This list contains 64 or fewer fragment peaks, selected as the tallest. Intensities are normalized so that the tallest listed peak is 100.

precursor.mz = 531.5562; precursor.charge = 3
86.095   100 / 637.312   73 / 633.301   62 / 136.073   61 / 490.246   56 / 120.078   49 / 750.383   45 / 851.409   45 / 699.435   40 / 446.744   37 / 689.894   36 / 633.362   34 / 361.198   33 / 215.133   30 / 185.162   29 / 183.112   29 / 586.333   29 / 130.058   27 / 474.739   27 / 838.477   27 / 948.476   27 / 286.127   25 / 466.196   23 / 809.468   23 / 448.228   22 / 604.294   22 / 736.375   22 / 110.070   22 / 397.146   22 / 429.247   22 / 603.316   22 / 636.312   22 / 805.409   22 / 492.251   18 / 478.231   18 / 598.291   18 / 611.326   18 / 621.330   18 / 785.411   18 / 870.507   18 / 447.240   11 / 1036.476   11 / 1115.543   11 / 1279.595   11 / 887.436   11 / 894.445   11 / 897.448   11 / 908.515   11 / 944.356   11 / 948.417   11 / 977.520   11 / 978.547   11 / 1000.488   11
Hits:
1) ETSDC(+57.02)SYLFEWR (0.90)
PTMs: carbamidomethylation on C5
Molecular formula: C70H97N17O24S
Theoretical neutral mass: 1591.6613 Da
Bond coverage: 5 of 11
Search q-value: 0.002
Protein match: Cation-independent mannose-6-phosphate receptor (IGF2R, P11717)
Protein positions: 1345-1356
Precursor neutral mass: 1591.647 Da
Marked peaks: 86.10 -> imm(L/I) | 136.07 -> imm(Y) | 361.20 -> y2 | 448.23 -> y6-H2O++ | 490.25 -> y3 | 637.31 -> y4 | 750.38 -> y5 | 1000.49 -> y7

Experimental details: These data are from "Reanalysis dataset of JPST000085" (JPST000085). Taxonomy: Homo sapiens. Conditions of this sample: strain: 585A1 induced pluripotent stem cell line; material: cells. Protein digestion was performed with trypsin. The data come from TripleTOF 5600.